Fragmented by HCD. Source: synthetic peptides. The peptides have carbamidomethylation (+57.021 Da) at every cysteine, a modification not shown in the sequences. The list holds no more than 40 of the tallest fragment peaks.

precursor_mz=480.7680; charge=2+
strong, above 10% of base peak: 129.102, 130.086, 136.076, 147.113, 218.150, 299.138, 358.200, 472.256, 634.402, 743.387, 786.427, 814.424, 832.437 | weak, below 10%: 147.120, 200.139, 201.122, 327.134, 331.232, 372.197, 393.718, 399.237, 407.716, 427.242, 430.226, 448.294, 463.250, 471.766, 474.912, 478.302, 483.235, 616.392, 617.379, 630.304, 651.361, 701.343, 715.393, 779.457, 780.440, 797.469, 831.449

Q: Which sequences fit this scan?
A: {"YYRFLAK": "99%"}

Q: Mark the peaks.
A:
y1-H2O: 129.102
y1-NH3: 130.086
immonium Y: 136.076
y1: 147.113
y2-H2O: 200.139
y2-NH3: 201.122
y2: 218.150
a2: 299.138
b2: 327.134
y3: 331.232
b5++: 372.197
y6++: 399.237
b6++: 407.716
parent-H2O++: 471.766
parent-NH3++: 472.256
y4: 478.302
b3: 483.235
y5-NH3: 617.379
b4: 630.304
y5: 634.402
a5: 715.393
b5: 743.387
y6-NH3: 780.440
a6: 786.427
y6: 797.469
b6: 814.424

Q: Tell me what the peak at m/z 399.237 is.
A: Peak m/z 399.237 -> y6++: the last 6 residues (YRFLAK), charge 2+.

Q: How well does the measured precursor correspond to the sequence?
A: Calculated m/z: 480.7687; error: -1.5 ppm.

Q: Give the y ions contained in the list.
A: y1, y2, y3, y4, y5 and y6.

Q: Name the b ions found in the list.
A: b2, b3, b4, b5 and b6.